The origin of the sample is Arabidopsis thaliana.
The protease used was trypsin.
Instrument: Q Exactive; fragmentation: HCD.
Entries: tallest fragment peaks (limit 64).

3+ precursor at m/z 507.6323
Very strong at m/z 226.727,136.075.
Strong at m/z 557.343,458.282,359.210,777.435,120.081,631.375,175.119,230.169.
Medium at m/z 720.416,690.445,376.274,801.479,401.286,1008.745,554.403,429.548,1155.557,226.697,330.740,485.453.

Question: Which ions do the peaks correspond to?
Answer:
175.119,y1 +R
401.286,y3 +IL
631.375,y5 +TE
801.479,y7 +GL
359.210,b1 +[TMT6plex]-E
458.282,b2 +V
557.343,b3 +V
720.416,b4 +Y
777.435,b5 +G
136.075,immonium Y
230.169,cleaved tag

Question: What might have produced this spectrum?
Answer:
1. [TMT6plex]-EVVYGLTEILR | 0.99

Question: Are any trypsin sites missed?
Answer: No missed cleavages.

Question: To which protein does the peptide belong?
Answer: Probable N-acetyl-gamma-glutamyl-phosphate reductase, chloroplastic (At2g19940, Q93Z70), residues 181 to 191 (shared; other genes: 2).

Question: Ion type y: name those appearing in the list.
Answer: y1, y3, y5 and y7.

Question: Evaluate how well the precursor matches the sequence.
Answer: Error in ppm: -4.1 (calculated m/z 507.6344).